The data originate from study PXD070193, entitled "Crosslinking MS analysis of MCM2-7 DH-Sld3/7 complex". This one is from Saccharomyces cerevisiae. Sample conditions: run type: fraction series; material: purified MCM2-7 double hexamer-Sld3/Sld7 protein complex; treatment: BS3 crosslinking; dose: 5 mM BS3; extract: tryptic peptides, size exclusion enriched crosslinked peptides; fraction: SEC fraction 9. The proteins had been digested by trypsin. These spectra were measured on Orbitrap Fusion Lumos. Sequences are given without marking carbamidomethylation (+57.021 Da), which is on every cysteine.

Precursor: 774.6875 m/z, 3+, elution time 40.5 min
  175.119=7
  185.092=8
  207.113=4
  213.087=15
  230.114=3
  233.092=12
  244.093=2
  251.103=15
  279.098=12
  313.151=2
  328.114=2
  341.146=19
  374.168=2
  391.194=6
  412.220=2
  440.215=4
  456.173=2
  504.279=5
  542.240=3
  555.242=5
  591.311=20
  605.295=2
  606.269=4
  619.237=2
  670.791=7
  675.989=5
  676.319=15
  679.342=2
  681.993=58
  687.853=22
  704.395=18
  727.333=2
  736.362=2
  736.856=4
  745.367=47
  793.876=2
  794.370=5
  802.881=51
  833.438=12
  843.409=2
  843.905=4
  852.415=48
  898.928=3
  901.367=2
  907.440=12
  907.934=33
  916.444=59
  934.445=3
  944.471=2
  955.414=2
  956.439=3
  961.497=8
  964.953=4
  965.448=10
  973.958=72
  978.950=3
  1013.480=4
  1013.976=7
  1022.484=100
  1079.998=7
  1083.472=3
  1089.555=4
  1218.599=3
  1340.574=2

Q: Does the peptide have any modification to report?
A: No reportable modification.

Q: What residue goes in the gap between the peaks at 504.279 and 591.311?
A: Observed difference: 87.032. Matching residue: serine (S). Residue mass: 87.032.

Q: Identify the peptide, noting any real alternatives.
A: YDPDQVDDREQQELSLSER (confidence 99%)

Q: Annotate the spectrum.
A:
m/z 175.12: y1 +R
m/z 391.19: y3 +SE
m/z 504.28: y4 +L
m/z 591.31: y5 +S
m/z 704.40: y6 +L
m/z 833.44: y7 +E
m/z 961.50: y8 +Q
m/z 1089.56: y9 +Q
m/z 1218.60: y10 +E
m/z 687.85: y11++ +R
m/z 745.37: y12++ +D
m/z 802.88: y13++ +D
m/z 852.42: y14++ +V
m/z 916.44: y15++ +Q
m/z 973.96: y16++ +D
m/z 1022.48: y17++ +P
m/z 681.99: y17+++
m/z 1080.00: y18++ +D
m/z 279.10: b2 +YD
m/z 619.24: b5 +PDQ
m/z 374.17: y3-NH3
m/z 944.47: y8-NH3
m/z 679.34: y11-NH3++
m/z 736.36: y12-H2O++
m/z 736.86: y12-NH3++
m/z 793.88: y13-H2O++
m/z 794.37: y13-NH3++
m/z 843.41: y14-H2O++
m/z 843.91: y14-NH3++
m/z 907.44: y15-H2O++
m/z 907.93: y15-NH3++
m/z 964.95: y16-H2O++
m/z 965.45: y16-NH3++
m/z 1013.48: y17-H2O++
m/z 1013.98: y17-NH3++
m/z 251.10: a2
m/z 185.09: internal DP-CO
m/z 213.09: internal DP
m/z 244.09: internal DQ
m/z 328.11: internal DPD
m/z 341.15: internal PDQ
m/z 440.22: internal PDQV
m/z 456.17: internal DPDQ
m/z 555.24: internal PDQVD